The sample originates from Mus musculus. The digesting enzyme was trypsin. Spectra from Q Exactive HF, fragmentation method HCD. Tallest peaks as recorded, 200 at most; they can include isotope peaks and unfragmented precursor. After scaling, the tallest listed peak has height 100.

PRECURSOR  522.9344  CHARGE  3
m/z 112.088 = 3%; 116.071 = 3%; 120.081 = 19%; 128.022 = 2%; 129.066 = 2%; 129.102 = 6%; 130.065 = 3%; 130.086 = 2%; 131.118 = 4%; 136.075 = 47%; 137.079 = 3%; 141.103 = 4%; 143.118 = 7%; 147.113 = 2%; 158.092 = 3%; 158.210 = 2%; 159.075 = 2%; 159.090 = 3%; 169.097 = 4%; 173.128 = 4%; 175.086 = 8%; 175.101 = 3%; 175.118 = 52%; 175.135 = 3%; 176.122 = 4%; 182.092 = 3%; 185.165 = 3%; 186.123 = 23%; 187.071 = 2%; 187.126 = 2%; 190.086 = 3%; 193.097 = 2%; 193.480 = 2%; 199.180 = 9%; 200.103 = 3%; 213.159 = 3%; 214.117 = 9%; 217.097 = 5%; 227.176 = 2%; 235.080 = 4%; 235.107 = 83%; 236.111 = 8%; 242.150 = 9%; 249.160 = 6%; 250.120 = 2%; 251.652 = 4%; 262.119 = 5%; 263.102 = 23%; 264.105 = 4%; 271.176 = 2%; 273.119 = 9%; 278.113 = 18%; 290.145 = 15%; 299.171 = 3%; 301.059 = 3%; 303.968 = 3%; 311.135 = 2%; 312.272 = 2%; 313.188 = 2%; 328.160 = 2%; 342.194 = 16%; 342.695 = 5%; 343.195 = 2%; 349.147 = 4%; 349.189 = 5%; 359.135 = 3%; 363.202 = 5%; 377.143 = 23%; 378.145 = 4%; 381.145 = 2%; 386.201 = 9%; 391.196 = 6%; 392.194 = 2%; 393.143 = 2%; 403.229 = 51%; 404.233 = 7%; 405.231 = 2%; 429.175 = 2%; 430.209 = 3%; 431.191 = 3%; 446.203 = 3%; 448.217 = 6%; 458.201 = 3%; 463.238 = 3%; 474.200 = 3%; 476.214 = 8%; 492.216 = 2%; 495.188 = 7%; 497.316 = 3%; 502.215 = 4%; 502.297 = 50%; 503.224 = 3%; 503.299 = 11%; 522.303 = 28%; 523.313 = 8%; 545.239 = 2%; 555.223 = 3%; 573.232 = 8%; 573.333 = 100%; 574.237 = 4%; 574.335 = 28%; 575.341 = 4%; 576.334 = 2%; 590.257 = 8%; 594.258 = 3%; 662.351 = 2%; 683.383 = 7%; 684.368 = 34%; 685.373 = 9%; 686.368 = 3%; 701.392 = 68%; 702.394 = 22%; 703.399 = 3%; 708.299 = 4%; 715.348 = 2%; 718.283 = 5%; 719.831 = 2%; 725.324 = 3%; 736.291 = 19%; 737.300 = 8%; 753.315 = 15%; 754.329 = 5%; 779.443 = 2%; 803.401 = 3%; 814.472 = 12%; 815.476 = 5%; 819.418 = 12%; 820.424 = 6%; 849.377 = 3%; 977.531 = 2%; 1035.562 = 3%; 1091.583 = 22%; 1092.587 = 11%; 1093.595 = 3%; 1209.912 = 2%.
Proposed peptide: DFNVGGYIQAVLDR [confident, 99%]
Modified residues: none; Intensity explained: 78%; Backbone bonds with an ion: 11 of 13; Observed mass: 1565.781 Da; Order not fixed by the main ion series: D1-F2
Peak identities: 112.09 imm. R-NH3, 120.08 imm. F, 136.08 imm. Y, 137.08 imm. Y isotope, 158.09 y1-NH3, 175.12 y1, 176.12 y1 isotope, 185.17 VL-CO internal, 186.12 NV-CO internal, 187.13 NV-CO internal isotope, 200.10 QA internal, 213.16 VL internal, 214.12 NV internal, 235.11 a2, 236.11 a2 isotope, 242.15 IQ internal, 251.65 y4++, 262.12 FN internal, 263.10 b2, 264.11 b2 isotope, 273.12 y2-NH3, 278.11 GGY internal, 290.15 y2, 299.17 QAV internal, 313.19 IQA internal, 328.16 NVGG internal, 342.19 y6-H2O++, 342.70 y6-H2O++ isotope, 343.20 y6-H2O++ 2nd isotope, 349.15 a3, 359.14 b3-H2O, 377.14 b3, 378.15 b3 isotope, 386.20 y3-NH3, 391.20 GGYI internal, 403.23 y3, 404.23 y3 isotope, 448.22 a4, 458.20 b4-H2O, 476.21 b4, 502.30 y4, 503.30 y4 isotope, 573.23 b6-NH3, 573.33 y5, 574.24 b6-NH3 isotope, 574.34 y5 isotope, 575.34 y5 2nd isotope, 590.26 b6, 683.38 y6-H2O, 684.37 y6-NH3, 685.37 y6-NH3 isotope, 701.39 y6, 702.39 y6 isotope, 703.40 y6 2nd isotope, 725.32 a7, 736.29 b7-NH3, 737.30 b7-NH3 isotope, 753.32 b7, 814.47 y7, 815.48 y7 isotope, 849.38 b8-NH3, 977.53 y8, 1091.58 y10, 1092.59 y10 isotope, 1093.60 y10 2nd isotope